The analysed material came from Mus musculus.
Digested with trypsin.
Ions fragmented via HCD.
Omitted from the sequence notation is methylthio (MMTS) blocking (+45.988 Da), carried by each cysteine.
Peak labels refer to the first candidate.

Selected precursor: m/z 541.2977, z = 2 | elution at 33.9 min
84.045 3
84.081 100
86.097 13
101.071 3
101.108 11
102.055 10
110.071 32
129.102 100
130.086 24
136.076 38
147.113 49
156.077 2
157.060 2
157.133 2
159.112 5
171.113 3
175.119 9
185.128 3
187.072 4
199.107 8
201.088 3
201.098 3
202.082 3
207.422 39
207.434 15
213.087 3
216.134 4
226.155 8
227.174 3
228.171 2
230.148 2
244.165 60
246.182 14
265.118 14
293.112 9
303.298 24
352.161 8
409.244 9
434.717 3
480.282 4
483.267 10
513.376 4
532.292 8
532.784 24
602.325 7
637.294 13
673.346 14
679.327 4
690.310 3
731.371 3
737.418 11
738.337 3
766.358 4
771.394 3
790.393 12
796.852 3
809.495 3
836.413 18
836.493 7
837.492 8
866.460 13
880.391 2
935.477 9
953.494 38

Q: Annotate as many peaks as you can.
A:
m/z 147.11: y1 +K
m/z 246.18: y2 +V
m/z 409.24: y3 +Y
m/z 480.28: y4 +A
m/z 737.42: y7 +GSL
m/z 866.46: y8 +E
m/z 953.49: y9 +S
m/z 216.13: b2 +KS
m/z 673.35: b7
m/z 836.41: b8 +Y
m/z 935.48: b9 +V
m/z 129.10: y1-H2O
m/z 130.09: y1-NH3
m/z 228.17: y2-H2O
m/z 199.11: b2-NH3
m/z 101.11: a1
m/z 532.29: precursor-H2O++
m/z 532.78: precursor-NH3++
m/z 84.05: imm. E-H2O
m/z 84.08: imm. K-NH3
m/z 86.10: imm. L/I
m/z 102.06: imm. E
m/z 136.08: imm. Y

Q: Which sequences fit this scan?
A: KSEGSLAYVK
ID confidence: confident

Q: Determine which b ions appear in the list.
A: b2, b7, b8 and b9.

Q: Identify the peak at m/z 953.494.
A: m/z 953.494 = y9; the last 9 residues (SEGSLAYVK), charge 1+.

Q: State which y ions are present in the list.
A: y1, y2, y3, y4, y7, y8 and y9.